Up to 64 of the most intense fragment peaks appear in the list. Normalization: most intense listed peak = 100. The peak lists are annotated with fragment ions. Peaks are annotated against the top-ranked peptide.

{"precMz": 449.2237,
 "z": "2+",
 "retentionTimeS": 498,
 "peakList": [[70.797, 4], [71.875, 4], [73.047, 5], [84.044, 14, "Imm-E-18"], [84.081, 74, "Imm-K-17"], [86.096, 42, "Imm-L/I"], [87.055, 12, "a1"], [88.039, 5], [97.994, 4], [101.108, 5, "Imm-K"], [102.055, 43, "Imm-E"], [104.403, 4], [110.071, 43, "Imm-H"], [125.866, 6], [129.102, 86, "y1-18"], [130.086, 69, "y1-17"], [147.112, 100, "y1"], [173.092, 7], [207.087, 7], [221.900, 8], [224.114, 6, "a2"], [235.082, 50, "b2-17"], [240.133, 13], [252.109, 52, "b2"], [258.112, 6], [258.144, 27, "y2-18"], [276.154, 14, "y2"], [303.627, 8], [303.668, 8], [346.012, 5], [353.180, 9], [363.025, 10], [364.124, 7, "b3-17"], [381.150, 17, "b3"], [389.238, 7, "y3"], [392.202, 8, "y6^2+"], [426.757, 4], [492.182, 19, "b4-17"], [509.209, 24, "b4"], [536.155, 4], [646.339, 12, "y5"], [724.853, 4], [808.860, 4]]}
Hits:
1) NHEQLEK, very high, 99%
Modifications: none
Elemental formula: C37H60N12O14
Calculated mass: 896.4352 Da
Explained intensity: 85%
Bond coverage: 6 of 6
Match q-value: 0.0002
From protein: Pericentriolar material 1 protein (PCM1, Q15154)

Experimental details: The study's record names Caenorhabditis elegans and Homo sapiens. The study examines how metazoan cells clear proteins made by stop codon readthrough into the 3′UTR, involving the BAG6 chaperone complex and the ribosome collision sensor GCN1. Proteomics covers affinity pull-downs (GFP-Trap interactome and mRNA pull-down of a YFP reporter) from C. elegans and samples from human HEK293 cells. Proteolytic enzyme: trypsin. Setup: Q Exactive HF, HCD.